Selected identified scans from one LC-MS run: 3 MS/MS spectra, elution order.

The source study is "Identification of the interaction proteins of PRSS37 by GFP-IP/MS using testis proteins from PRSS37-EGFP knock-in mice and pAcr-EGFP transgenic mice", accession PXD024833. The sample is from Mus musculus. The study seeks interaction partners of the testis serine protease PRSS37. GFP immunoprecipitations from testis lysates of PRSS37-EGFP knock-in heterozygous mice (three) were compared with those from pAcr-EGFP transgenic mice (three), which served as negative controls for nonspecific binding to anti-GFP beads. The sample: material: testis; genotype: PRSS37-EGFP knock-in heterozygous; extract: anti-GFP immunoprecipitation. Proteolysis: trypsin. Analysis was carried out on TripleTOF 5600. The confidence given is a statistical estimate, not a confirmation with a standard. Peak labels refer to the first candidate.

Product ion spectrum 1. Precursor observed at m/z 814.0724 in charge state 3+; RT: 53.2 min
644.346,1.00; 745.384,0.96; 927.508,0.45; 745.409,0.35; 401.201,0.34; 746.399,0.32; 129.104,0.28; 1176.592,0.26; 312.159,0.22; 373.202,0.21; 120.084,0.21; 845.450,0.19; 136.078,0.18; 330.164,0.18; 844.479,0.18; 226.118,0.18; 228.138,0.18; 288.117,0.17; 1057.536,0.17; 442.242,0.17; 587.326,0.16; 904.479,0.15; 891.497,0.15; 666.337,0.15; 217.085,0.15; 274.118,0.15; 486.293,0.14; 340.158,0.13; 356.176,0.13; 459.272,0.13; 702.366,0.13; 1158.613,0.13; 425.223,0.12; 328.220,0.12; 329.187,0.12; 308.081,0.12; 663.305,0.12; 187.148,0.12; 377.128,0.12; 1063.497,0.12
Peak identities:
ion	m/z
y4	459.272
y6 +GA	587.326
y7 +G	644.346
y8 +T	745.384
y8^2	373.202
y9 +V	844.479
b3 +ITD	330.164
b4 +A	401.201
b8	904.479
b11 +TGN	1176.592
y4-NH3	442.242
y10-CH4SO	927.508
b3-H2O	312.159
internal TDA	288.117
imm F	120.084
Best candidate: ITDAIKFDTGNLC(cam)M(ox)VTGGANLGR
Chance of being right: 90%
Competing matches: none found
Intensity explained: 54% | Cleavages seen: 9 of 22 | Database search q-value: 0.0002

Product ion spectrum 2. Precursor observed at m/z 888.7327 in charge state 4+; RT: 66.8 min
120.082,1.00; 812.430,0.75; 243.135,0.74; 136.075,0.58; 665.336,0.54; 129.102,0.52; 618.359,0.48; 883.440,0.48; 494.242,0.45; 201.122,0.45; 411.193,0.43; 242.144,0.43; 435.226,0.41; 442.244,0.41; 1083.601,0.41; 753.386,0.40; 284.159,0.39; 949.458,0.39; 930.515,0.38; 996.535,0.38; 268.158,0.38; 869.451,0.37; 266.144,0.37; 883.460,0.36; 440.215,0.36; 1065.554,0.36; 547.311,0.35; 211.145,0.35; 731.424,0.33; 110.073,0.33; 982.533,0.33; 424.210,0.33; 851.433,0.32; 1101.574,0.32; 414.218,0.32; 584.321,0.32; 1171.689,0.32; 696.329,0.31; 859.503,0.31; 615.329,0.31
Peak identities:
ion	m/z
y5	547.311
y6 +A	618.359
y8 +QL	859.503
y11 +LQA	1171.689
b5	584.321
b7 +VE	812.430
b8 +A	883.460
b8^2	442.244
b9 +L	996.535
b10 +S	1083.601
b10-H2O	1065.554
Best candidate: RLEGQVEALSLEASQALQEKAELQAQLAALSTR
Chance of being right: 90%
Competing matches: none found
Intensity explained: 27% | Cleavages seen: 9 of 32 | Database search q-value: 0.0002

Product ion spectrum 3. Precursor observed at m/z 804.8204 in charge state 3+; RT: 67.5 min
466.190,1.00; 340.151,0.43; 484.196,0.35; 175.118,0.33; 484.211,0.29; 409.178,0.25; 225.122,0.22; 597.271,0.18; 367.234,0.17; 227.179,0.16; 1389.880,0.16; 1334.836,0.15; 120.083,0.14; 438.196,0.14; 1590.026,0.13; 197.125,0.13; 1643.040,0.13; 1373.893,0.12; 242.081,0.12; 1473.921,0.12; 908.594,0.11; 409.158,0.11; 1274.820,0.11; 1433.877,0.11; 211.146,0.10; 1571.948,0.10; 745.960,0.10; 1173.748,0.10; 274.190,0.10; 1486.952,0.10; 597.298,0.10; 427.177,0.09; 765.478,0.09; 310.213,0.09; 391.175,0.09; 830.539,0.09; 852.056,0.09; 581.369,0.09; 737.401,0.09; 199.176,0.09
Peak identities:
ion	m/z
y1 +R	175.118
y12	1389.880
y13^2 +T	745.960
y14 +V	1590.026
y15^2 +L	852.056
y16^2 +L	908.594
b2 +(pyro)-QL	225.122
b3 +D	340.151
b4 +S	427.177
b5 +G	484.211
b6 +L	597.298
y13-NH3	1473.921
b4-H2O	409.178
b5-H2O	466.190
a2	197.125
internal PL	211.146
internal PLV	310.213
internal GPLV	367.234
Best candidate: (pyro)-QLDSGLLLVTGPLVINRVPLRR
Chance of being right: 90%
Competing matches: none found
Intensity explained: 59% | Cleavages seen: 10 of 21 | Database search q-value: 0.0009